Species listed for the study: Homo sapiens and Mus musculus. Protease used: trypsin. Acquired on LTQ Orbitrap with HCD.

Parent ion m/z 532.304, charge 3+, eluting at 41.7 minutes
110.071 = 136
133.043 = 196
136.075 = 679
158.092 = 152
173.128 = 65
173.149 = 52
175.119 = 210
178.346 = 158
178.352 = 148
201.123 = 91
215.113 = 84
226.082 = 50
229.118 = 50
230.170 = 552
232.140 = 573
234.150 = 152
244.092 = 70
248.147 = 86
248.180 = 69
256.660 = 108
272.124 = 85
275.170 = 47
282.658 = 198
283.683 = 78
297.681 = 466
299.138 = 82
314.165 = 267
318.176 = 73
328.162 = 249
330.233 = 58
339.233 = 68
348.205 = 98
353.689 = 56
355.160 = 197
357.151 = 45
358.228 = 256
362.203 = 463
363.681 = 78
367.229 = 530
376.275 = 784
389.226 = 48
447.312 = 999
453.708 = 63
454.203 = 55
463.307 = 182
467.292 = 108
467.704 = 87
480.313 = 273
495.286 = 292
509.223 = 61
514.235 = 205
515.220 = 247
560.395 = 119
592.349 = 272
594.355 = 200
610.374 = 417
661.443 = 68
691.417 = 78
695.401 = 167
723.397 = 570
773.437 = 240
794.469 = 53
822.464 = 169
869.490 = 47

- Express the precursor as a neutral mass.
  1593.890 Da, where the mass equals 3 times (m/z − 1.00728).

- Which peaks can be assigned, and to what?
  y1 +K[+229.1629] (376.275); y2 +A (447.312); y3 +Y (610.374); y4 +Y (773.437); b1 +[+229.1629]-H (367.229); b2 +I (480.313); b3 +N (594.355); b3++ (297.681); b4 +E (723.397); b4++ (362.203); b5 +V (822.464); b4-NH3++ (353.689); a1 (339.233); a4 (695.401); a5 (794.469); internal EV-CO (201.123); internal NE-H2O (226.082); internal EV (229.118); internal NE (244.092); H immonium (110.071); Y immonium (136.075); cleaved tag (230.170)

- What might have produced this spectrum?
  [+229.1629]-HINEVYYAK[+229.1629]
Reliability: high

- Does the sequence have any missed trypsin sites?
  Zero missed sites.

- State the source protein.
  Dual specificity tyrosine-phosphorylation-regulated kinase 1A (DYRK1A, Q13627, Homo sapiens), residues 106 to 114; it is shared, with other genes numbering 3.